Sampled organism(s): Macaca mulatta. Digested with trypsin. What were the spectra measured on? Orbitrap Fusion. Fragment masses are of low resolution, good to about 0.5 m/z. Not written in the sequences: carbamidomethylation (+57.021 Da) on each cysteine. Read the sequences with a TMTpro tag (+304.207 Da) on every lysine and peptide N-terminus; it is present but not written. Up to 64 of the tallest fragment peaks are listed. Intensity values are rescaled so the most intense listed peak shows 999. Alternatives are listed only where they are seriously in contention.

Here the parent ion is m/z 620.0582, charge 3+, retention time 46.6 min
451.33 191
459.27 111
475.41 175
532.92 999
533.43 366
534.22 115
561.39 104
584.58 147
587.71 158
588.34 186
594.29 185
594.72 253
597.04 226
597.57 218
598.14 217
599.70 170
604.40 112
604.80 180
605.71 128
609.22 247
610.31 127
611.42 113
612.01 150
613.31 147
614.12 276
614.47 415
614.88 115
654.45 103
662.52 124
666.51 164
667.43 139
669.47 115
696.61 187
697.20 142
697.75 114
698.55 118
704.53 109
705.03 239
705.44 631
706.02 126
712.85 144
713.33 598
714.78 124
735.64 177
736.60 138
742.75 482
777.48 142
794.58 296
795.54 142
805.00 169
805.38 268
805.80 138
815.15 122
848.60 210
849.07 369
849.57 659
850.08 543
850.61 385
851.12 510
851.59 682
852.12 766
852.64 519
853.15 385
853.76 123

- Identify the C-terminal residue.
  Lysine (K).

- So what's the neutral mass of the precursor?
  Neutral mass: 1857.153 Da; formula: (m/z − 1.00728) × 3.

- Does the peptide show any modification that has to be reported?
  No, there is none to report.

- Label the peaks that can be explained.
  y1 at 451.33 | b4^2+ at 532.92 | y7^2+ at 561.39 | b5^2+ at 597.04 | y3 at 666.51 | b7^2+ at 704.53 | y4 at 794.58 | y4 iso1 at 795.54

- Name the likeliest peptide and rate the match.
  KIVDQNTK
Est. probability: 95%

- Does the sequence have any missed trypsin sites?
  1 altogether: after K1.

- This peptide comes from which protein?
  Carboxypeptidase E (CPE, F7FE30), residues 217 to 224; number of other genes with the same peptide: 1.

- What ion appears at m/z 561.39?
  Assignment for m/z 561.39: y7^2+, i.e. the last 7 residues (IVDQNTK), charge 2+.